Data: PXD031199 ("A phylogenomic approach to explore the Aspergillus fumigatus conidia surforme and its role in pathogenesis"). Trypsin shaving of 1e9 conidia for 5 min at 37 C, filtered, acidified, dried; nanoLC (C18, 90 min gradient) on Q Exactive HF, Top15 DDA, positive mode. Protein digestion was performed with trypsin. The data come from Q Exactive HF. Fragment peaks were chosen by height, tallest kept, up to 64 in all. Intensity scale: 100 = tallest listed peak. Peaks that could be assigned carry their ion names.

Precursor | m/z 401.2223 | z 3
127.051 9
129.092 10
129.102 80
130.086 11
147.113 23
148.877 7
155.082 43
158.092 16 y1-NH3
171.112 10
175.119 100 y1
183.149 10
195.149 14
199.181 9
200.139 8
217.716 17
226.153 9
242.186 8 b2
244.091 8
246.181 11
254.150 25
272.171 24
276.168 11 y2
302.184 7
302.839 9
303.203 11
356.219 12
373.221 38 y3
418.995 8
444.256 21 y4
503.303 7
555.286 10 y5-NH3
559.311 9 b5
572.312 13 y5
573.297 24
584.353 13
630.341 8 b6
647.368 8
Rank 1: KLTESAQAPTR (0.99)
Mods: none | Monoisotopic mass: 1200.6463 Da | Mass error: -1.0 ppm | Matched intensity: 35% | Precursor neutral mass: 1200.645 Da